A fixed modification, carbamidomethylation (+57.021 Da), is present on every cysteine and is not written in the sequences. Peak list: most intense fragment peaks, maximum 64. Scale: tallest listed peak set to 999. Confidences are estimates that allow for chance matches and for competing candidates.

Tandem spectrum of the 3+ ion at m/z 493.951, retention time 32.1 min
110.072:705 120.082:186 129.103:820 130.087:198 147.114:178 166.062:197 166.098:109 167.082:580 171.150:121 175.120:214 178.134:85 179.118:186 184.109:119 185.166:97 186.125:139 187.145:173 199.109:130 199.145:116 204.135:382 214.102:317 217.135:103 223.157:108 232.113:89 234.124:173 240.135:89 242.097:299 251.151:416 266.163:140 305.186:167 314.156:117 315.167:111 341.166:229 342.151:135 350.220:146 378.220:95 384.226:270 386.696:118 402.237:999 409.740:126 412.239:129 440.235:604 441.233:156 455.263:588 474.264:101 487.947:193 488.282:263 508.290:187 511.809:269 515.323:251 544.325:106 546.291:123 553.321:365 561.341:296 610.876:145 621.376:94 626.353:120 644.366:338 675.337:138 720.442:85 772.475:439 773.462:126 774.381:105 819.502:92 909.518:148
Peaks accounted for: H immonium at 110.072; y1-H2O at 129.103; y1-NH3 at 130.087; y1 at 147.114; int VV-CO at 171.150; y2-H2O at 186.125; int PT at 199.109; int VV at 199.145; y2 at 204.135; int IH-CO at 223.157; a2 at 232.113; b2-H2O at 242.097; int IH at 251.151; int HK at 266.163; y3 at 305.186; b3-H2O at 341.166; b3-NH3 at 342.151; int VIH at 350.220; y7-NH3²⁺ at 378.220; y4-H2O at 384.226; y4 at 402.237; b7-H2O²⁺ at 409.740; b4-H2O at 440.235; y8²⁺ at 455.263; b8-H2O²⁺ at 474.264; parent-H2O³⁺ at 487.947; parent-NH3³⁺ at 488.282; int IHKE at 508.290; y9²⁺ at 511.809; y5 at 515.323; b5-H2O at 553.321; y10²⁺ at 561.341; y11²⁺ at 610.876; y6-H2O at 626.353; y6 at 644.366; y8 at 909.518
Sequence: QMVVIHKEIPTGK - 99%
Modifications: none | Elemental formula: C66H114N18O18S | Theoretical neutral mass: 1478.8279 Da | Intensity explained: 68% | Protein match: Zinc finger protein 232 (ZNF232, Q9UNY5) | Position in protein: 288-300 | Taxon: Homo sapiens | Residues whose order the peaks leave open: Q1-M2, H6-K7

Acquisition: Species: Homo sapiens. Protease for the digest: trypsin. Ion dissociation was performed by HCD.